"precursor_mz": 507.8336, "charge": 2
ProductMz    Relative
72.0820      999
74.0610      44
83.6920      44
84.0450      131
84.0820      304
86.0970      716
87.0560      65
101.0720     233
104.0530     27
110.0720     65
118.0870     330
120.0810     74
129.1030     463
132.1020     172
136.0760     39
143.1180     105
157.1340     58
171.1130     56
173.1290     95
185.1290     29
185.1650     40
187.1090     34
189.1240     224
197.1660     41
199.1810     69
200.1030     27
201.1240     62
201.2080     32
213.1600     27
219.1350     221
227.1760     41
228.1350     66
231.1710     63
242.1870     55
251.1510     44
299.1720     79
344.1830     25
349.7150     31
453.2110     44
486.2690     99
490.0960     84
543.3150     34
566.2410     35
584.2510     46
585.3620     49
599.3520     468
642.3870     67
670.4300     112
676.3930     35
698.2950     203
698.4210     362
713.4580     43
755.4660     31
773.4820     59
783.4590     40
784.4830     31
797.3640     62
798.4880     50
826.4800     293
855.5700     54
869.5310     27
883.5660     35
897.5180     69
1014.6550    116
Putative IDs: {"KLTELKAVL": 0.98}
Mods: none
Molecular formula: C47H87N11O13
Calculated mass: 1013.6485 Da
Matched intensity: 38%
Bonds covered: 5 of 8
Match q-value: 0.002
Organism: Homo sapiens
Measured neutral mass: 1013.653 Da
Labelled peaks: 72.0820 = immonium V | 74.0610 = immonium T | 84.0450 = immonium E-18 | 84.0820 = immonium K-17 | 86.0970 = immonium L/I | 132.1020 = y(1) | 213.1600 = y(2)-18 | 231.1710 = y(2) | 242.1870 = b(2) | 344.1830 = LTE internal | 585.3620 = b(5) | 713.4580 = b(6) | 755.4660 = y(7)-18 | 773.4820 = y(7) | 855.5700 = a(8) | 869.5310 = y(8)-17 | 883.5660 = b(8) | 1014.6550 = precursor

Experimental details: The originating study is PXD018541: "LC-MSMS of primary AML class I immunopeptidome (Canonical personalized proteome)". The sample was prepared from Homo sapiens. About 98 million thawed leukemic blasts were snap-frozen. MHC class I peptides were immunopurified and analysed by label-free LC-MS/MS on a Q Exactive HF, mostly in two technical replicates per sample. The sample: material: leukemic blasts; clinical group: acute myeloid leukemia; extract: MHC class I peptides. No protease digestion was performed before the peptides were measured. Instrument | Q Exactive HF.